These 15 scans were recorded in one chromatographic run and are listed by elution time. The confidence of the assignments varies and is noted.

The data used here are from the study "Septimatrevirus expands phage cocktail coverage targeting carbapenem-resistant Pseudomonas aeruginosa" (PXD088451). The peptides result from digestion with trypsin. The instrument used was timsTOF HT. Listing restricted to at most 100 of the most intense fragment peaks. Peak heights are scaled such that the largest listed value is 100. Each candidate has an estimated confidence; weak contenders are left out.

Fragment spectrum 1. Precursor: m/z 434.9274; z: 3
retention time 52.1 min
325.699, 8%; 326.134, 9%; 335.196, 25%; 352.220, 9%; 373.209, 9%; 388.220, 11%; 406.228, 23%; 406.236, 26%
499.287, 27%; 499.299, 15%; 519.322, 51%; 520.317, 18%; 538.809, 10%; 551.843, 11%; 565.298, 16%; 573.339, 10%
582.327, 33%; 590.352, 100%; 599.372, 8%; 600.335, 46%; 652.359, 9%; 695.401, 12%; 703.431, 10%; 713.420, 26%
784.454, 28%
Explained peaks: y6+ (590.35); y5+ (519.32); b5+ (600.34); b5-H2O+ (582.33); b7+ (784.45); b4+ (499.29); b6+ (713.42); y3+ (335.20); y4+ (406.23); b6-H2O+ (695.40); y4-H2O+ (388.22); y10++ (551.84); y7+ (703.43); y7++ (352.22); int. LATS (373.21)
Sequences that fit:
1. AEK(cam)ITLALATSK	leaning
2. (cam)-AEKITLALATSK	doubtful
The site of the modification is ambiguous.

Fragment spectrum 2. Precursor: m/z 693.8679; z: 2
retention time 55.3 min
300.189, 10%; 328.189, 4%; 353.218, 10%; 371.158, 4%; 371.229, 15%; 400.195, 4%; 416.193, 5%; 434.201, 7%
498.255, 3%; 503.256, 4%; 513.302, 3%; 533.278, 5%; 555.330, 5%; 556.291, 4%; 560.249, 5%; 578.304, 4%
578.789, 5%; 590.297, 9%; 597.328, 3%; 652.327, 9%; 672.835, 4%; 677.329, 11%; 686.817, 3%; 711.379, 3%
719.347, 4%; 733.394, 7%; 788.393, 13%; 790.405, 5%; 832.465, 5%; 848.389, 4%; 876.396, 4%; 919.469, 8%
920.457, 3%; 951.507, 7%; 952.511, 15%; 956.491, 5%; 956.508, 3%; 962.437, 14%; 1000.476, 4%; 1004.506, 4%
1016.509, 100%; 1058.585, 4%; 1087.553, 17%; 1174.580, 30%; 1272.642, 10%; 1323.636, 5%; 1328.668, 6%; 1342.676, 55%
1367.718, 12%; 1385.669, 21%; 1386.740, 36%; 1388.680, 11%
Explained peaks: none
Sequences that fit: not identified

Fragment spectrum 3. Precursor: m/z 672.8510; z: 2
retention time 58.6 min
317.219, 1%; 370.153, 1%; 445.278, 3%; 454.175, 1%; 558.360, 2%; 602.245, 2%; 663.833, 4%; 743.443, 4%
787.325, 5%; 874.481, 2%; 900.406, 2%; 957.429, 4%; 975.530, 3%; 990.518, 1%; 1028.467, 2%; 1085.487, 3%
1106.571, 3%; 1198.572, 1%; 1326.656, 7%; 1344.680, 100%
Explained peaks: none
Sequences that fit: unknown

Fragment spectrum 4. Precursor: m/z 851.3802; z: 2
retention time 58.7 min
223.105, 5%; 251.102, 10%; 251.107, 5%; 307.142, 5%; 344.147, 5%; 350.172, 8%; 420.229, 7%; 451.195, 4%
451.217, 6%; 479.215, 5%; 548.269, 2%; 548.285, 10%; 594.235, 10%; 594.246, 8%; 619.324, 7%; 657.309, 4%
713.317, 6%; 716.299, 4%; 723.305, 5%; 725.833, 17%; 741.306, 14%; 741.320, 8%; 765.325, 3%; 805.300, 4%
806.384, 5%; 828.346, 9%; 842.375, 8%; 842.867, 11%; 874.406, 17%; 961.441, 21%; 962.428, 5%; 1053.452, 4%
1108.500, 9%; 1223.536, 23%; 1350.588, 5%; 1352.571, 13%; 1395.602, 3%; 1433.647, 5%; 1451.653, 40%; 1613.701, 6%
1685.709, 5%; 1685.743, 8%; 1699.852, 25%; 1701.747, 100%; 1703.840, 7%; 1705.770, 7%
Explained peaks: p+ (1701.75); y14+ (1451.65); y12+ (1223.54); y10+ (961.44); y9+ (874.41); b6+ (741.31); y13+ (1352.57); p-NH3++ (842.87); b5+ (594.24); y5+ (548.29); b2+ (251.10); y11+ (1108.50); b7+ (828.35); p-H2O++ (842.38); b3+ (350.17); y6+ (619.32); y3+ (420.23); a4+ (451.22); a6+ (713.32); b6-H2O+ (723.31); b4+ (479.22); int. VED (344.15); y14-H2O+ (1433.65); y2+ (307.14); a2+ (223.11); b14+ (1395.60)
Sequences that fit:
1. SYVEDFSN(-nh3)GTAGALC(cam)K	leaning

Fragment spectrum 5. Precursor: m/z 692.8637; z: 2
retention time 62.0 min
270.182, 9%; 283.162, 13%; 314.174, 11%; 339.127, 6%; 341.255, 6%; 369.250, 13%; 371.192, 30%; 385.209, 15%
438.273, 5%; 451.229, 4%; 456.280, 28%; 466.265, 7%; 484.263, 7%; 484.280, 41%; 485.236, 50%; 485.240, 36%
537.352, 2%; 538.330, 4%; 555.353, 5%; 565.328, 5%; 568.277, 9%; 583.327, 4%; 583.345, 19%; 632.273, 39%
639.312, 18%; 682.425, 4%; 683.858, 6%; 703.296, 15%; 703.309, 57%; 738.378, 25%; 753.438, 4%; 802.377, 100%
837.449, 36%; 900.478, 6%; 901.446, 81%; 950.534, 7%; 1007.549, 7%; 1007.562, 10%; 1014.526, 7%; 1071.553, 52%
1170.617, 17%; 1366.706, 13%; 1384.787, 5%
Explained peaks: y8+ (802.38); y9+ (901.45); y7+ (703.31); y11+ (1071.55); y5+ (485.24); b5+ (484.28); y6+ (632.27); y9-CH4SO+ (837.45); b4+ (371.19); a5+ (456.28); y8-CH4SO+ (738.38); b6+ (583.35); y7-CH4SO+ (639.31); y12+ (1170.62); int. VVGL (369.25); b3+ (314.17); int. VGL (270.18); y6-CH4SO+ (568.28); y10-CH4SO+ (950.53); y11-CH4SO+ (1007.55); y10+ (1014.53); b5-H2O+ (466.27); b9+ (900.48); p-H2O++ (683.86); a6+ (555.35); b6-H2O+ (565.33); y9++ (451.23); b7+ (682.43); b8+ (753.44)
Sequences that fit:
1. DVVGLVVAM(ox)PD(-h2o)GSK	tentative
2. DVVGLVVAM(ox)PDGS(-h2o)K	tentative
The site of the modification is ambiguous.

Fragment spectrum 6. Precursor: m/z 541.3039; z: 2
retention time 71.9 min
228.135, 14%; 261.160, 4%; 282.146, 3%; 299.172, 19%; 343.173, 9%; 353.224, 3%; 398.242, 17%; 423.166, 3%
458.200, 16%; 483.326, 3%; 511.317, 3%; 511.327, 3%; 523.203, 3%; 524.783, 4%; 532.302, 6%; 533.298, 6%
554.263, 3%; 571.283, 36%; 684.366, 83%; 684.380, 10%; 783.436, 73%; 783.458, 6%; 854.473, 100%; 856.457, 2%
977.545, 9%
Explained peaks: y8+ (854.47); y6+ (684.37); y7+ (783.44); y5+ (571.28); b3+ (299.17); b4+ (398.24); y4+ (458.20); b2+ (228.14); y3+ (343.17); p-H2O++ (532.30); b5+ (511.33); b3-NH3+ (282.15); y5-NH3+ (554.26); a5+ (483.33)
Sequences that fit:
1. NLAVLLDAN(-nh3)R	leaning

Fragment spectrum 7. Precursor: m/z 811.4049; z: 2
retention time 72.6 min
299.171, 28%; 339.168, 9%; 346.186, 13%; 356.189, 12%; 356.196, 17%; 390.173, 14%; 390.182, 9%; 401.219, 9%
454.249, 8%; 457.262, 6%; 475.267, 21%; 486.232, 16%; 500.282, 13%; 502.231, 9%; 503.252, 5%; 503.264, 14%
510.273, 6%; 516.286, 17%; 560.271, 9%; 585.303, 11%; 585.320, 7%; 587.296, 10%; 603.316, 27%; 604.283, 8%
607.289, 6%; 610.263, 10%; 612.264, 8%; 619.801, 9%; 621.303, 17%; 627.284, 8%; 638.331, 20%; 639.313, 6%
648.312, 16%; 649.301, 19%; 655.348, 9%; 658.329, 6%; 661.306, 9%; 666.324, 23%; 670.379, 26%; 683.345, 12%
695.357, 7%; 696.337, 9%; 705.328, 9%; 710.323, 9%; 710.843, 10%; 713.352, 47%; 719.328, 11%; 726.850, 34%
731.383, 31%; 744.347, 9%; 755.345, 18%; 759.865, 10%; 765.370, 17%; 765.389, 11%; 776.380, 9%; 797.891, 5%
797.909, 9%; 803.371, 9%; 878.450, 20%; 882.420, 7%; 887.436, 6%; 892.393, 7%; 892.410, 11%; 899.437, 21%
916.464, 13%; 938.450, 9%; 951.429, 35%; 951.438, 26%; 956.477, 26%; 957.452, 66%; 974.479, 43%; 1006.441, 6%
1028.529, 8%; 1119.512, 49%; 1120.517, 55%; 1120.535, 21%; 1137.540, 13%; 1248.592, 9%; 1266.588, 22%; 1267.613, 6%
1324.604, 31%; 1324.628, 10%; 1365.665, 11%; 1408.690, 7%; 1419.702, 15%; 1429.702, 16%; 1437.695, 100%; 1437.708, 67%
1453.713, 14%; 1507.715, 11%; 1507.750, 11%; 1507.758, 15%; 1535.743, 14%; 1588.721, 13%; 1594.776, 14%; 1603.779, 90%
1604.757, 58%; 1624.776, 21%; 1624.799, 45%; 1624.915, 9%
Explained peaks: none
Sequences that fit: unassigned

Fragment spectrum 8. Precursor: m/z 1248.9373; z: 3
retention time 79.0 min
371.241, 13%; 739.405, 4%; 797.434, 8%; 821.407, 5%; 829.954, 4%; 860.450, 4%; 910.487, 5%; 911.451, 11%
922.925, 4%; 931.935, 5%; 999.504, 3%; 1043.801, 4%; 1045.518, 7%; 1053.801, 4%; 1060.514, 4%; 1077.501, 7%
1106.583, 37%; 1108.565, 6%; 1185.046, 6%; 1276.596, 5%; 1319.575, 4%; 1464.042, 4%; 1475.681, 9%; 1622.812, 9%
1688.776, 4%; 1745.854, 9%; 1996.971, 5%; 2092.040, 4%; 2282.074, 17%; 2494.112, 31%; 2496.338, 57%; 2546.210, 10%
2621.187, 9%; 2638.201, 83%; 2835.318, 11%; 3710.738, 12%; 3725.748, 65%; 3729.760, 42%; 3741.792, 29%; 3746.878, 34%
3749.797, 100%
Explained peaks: y11+ (1106.58); y3+ (371.24); b28+ (2835.32); b29++ (1475.68); b26-H2O+ (2621.19); b21++ (1077.50); b23++ (1185.05); y9+ (910.49); b18++ (931.94); y18++ (860.45); b18-H2O++ (922.93); y20++ (999.50)
Sequences that fit:
1. QAVADALWAAHN(deam)GGTPWDYGATNNGVPVDGPNGVPVR	doubtful

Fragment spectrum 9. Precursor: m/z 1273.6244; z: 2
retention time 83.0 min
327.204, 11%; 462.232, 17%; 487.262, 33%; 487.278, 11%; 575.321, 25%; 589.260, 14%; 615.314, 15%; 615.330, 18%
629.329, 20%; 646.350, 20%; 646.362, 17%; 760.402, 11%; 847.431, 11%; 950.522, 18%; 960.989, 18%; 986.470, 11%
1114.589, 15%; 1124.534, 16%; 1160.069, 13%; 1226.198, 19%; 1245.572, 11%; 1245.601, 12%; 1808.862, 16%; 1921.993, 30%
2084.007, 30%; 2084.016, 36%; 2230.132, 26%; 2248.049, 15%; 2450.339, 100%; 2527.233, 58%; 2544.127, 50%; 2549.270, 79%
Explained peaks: y19+ (2084.02); y4+ (487.26); b5+ (575.32); b6+ (646.35); b6-NH3+ (629.33); y5+ (615.33); b4+ (462.23); b11+ (1114.59); y9-NH3+ (986.47); b7+ (760.40); y11+ (1245.57); b8+ (847.43)
Sequences that fit:
1. NLAYIANSGPLWQNTTADQPGWK at M+1	tentative
2. NLAYIANSGPLWQN(deam)TTADQPGWK	doubtful
3. NLAYIANSGPLWQ(deam)NTTADQPGWK	doubtful

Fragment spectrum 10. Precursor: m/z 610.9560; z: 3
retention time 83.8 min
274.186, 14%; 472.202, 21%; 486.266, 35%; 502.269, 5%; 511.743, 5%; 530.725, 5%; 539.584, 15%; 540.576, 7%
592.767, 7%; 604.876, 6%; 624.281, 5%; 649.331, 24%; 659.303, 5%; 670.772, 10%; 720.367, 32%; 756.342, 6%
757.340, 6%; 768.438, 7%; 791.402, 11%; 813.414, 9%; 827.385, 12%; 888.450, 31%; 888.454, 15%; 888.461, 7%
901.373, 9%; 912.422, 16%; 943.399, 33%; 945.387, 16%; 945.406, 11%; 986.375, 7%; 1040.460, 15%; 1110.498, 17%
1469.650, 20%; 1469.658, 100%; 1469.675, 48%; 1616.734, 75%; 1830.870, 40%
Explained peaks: y14+ (1616.73); y13+ (1469.68); p+ (1830.87); y4+ (486.27); b8+ (943.40); y6+ (720.37); y5+ (649.33); y8+ (888.45); y14+++ (539.58); b9+ (1040.46); y2+ (274.19); y7+ (791.40); b6+ (757.34)
Sequences that fit:
1. TLFPEFADPAAYPDVR, carrying a sodium ion in place of a proton (+21.982 Da) at an undetermined site	fairly confident

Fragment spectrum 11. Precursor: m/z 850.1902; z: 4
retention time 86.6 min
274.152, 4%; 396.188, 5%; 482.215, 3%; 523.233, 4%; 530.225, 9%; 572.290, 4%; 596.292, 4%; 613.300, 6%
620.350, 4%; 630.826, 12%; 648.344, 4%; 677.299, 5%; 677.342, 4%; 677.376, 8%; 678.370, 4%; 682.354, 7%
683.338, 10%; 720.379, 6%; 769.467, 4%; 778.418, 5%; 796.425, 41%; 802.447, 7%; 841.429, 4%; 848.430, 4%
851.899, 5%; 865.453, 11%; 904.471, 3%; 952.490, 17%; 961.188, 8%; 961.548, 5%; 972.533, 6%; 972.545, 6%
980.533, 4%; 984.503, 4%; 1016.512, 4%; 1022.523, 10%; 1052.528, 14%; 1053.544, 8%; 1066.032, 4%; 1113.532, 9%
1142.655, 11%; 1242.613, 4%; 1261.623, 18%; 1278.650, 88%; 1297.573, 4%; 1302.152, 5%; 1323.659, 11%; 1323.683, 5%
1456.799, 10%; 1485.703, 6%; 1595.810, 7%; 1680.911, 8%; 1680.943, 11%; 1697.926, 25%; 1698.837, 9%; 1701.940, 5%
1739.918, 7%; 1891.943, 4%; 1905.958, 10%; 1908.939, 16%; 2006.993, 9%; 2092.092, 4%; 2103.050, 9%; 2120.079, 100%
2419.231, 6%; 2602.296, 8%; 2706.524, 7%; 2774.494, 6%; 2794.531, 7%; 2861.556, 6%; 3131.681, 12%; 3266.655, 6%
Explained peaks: b20+ (2120.08); y12+ (1278.65); b7+ (796.43); y12-NH3+ (1261.62); y9+ (952.49); y12-H2O++ (630.83); y8+ (865.45); b6+ (683.34); b19+ (2006.99); y20+ (2103.05); y25+ (2602.30); y10+ (1053.54); y6+ (677.38); y7+ (778.42); b25-NH3++ (1302.15); b18-H2O+ (1891.94); y5+ (620.35); y8-NH3+ (848.43); a20+ (2092.09); y19++ (1016.51)
Sequences that fit:
1. M(ox)IT(-h2o)PELIPSPFAAQGDKDPIPQTSSTGFANLR	doubtful
2. M(ox)ITPE(-h2o)LIPSPFAAQGDKDPIPQTSSTGFANLR	doubtful
The site of the modification is ambiguous.

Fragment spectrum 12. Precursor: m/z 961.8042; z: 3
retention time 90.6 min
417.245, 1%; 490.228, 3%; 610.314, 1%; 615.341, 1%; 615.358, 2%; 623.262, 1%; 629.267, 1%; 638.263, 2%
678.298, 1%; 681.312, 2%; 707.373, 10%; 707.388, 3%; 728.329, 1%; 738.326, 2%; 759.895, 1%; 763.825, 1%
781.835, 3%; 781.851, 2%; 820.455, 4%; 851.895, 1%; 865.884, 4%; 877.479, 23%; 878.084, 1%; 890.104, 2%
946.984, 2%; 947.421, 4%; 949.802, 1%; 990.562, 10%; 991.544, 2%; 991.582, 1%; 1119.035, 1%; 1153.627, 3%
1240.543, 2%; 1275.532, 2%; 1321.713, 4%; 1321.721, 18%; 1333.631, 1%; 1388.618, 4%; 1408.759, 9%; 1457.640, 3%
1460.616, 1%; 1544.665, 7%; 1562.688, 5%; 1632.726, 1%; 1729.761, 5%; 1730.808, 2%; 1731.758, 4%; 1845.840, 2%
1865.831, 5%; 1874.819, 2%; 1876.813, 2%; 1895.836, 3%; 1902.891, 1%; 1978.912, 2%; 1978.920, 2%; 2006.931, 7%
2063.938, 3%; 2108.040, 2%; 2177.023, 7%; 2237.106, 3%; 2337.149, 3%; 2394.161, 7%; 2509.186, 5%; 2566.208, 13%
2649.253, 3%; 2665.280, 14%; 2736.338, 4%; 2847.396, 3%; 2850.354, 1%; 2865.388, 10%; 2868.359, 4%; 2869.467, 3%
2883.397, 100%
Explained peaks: p+ (2883.40); y9+ (877.48); y26+ (2665.28); y25+ (2566.21); y7+ (707.37); y10+ (990.56); y14+ (1408.76); y23+ (2394.16); b19+ (2006.93); b21+ (2177.02); b15-H2O+ (1544.67); y24+ (2509.19); b15+ (1562.69); y8+ (820.46); b13+ (1388.62); y27+ (2736.34); y13+ (1321.71); b20+ (2063.94); b5+ (490.23); y11+ (1153.63); b14-H2O+ (1457.64); y22+ (2337.15); b18-NH3+ (1876.81); b12+ (1275.53); y20+ (2108.04); a19+ (1978.92); y6+ (610.31)
Sequences that fit:
1. FAVGDGTQDTFNLSSPAYIGLPTSGAFK with a sodium ion in place of a proton (+21.982 Da) (unlocalised)	fairly confident

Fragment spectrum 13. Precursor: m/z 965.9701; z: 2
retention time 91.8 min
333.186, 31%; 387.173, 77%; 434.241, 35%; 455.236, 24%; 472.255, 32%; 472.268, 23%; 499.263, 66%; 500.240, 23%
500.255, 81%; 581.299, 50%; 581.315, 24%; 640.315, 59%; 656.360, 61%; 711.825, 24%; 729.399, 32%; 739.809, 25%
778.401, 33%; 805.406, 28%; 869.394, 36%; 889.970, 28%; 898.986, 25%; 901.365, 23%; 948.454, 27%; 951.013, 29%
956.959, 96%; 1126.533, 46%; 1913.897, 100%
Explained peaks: p-H2O++ (956.96); b4+ (500.26); b3+ (387.17); b6-H2O+ (640.32); y5+ (581.30); y10+ (1126.53); y7+ (869.39); y4+ (434.24); y3+ (333.19); b7+ (805.41)
Sequences that fit:
1. (fo)-MINISAFGSIC(cam)QFTASR	tentative

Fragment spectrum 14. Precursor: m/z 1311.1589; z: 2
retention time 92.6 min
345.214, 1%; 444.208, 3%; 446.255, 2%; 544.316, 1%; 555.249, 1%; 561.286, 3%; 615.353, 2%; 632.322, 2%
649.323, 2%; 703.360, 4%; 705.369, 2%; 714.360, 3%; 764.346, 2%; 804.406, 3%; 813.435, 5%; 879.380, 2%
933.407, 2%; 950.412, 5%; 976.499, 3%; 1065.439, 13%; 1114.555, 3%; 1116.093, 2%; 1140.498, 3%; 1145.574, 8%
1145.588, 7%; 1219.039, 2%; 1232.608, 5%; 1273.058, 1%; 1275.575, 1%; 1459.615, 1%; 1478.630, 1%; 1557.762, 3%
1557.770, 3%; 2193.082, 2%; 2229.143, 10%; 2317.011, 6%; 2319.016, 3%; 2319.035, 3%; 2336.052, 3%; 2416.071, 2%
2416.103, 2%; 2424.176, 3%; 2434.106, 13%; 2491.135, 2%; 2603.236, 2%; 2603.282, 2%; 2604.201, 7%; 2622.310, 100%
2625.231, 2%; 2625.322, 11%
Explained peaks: b8+ (813.44); b7+ (714.36); b9+ (976.50); y10+ (1114.56); y20+ (2193.08); y6+ (615.35); y5+ (544.32)
Sequences that fit:
1. VVTEN(deam)GIVYMMGLVNQQEAAQAVR	fairly confident

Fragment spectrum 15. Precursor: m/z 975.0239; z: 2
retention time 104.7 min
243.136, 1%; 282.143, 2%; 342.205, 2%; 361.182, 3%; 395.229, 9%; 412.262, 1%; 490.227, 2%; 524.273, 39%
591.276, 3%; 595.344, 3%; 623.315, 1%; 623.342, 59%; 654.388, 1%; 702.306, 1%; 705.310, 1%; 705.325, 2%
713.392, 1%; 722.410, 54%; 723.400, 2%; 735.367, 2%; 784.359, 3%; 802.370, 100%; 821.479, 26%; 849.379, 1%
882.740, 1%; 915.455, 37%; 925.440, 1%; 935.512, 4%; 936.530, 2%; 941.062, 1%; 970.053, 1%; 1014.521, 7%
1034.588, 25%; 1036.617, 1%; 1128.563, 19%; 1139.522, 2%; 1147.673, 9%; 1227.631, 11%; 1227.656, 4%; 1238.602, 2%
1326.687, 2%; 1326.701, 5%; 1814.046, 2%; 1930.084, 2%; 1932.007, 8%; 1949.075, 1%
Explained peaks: y7+ (802.37); b6+ (623.34); b7+ (722.41); b5+ (524.27); y8+ (915.46); b8+ (821.48); b10+ (1034.59); y10+ (1128.56); y11+ (1227.63); b4+ (395.23); b11+ (1147.67); y9+ (1014.52); y12+ (1326.70); b9+ (935.51); a6+ (595.34); y5+ (591.28); y7-H2O+ (784.36); y3+ (361.18); int. LEV (342.21); y4+ (490.23); b3+ (282.14); int. LE (243.14); y13++ (713.39); y6+ (705.31)
Sequences that fit:
1. AN(-nh3)ILEVVVNVIPNTEGER	leaning